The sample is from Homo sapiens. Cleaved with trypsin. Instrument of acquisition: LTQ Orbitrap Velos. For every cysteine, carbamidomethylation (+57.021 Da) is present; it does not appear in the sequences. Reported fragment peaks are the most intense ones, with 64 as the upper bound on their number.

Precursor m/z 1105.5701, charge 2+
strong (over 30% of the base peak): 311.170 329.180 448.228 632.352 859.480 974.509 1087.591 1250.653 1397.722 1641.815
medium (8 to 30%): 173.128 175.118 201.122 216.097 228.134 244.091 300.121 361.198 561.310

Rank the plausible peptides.
ISQLQNEFYLDQVALSWR (99%)

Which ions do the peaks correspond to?
y(7) 859.480, y(11) 1397.722, b(3)-H2O 311.170, y(3) 448.228, y(10) 1250.653, y(8) 974.509, b(3) 329.180, y(5) 632.352, y(9) 1087.591, y(4) 561.310, y(1) 175.118, SQ internal 216.097, y(2) 361.198, NE internal 244.091, QV internal 228.134, a(2) 173.128, b(2) 201.122

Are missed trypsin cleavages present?
It has none.

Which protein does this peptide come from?
Collagen alpha-2(VI) chain (COL6A2, P12110), residues 78 to 95.

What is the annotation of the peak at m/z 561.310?
At m/z 561.310: y(4), corresponding to the last 4 residues (LSWR), charge 1+.

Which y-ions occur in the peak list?
y1, y2, y3, y4, y5, y7, y8, y9, y10 and y11.